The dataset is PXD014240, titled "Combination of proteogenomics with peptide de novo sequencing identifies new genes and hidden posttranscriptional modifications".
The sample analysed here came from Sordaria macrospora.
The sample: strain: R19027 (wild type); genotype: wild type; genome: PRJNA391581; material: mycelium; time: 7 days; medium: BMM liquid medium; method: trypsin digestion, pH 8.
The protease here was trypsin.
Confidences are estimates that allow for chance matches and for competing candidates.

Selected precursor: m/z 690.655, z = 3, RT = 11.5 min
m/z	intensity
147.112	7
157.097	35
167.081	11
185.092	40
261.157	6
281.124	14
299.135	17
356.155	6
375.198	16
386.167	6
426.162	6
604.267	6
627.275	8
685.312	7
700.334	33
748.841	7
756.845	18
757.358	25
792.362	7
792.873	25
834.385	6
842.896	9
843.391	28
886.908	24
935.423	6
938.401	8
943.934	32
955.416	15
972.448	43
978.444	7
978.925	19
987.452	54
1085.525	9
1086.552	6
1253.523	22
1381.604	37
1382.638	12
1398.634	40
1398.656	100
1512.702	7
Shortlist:
  PSNSTANPSELPRDNDNNK - 0.99
Modified residues: none | Formula: C82H132N28O35 | Explained intensity: 48% | Cleavages seen: 12 of 18 | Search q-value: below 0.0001 | Protein's organism: Sordaria macrospora | Precursor neutral mass: 2068.943 Da | Residues whose order the peaks leave open: P1-S2, P8-E10, P12-D14, N15-D16
Peak identities:
147.112	7	y1
157.097	35	a2
167.081	11	b2-H2O
185.092	40	b2
261.157	6	y2
281.124	14	b3-H2O
299.135	17	b3
356.155	6	none
375.198	16	y3
386.167	6	b4
426.162	6	none
604.267	6	y5
627.275	8	none
685.312	7	none
700.334	33	none
748.841	7	none
756.845	18	y13++
757.358	25	none
792.362	7	y14++
792.873	25	none
834.385	6	y15-NH3++
842.896	9	y15++
843.391	28	none
886.908	24	none
935.423	6	none
938.401	8	none
943.934	32	none
955.416	15	y8-NH3
972.448	43	y8
978.444	7	y18-NH3++
978.925	19	none
987.452	54	none
1085.525	9	y9
1086.552	6	none
1253.523	22	none
1381.604	37	none
1382.638	12	none
1398.634	40	none
1398.656	100	y12
1512.702	7	y13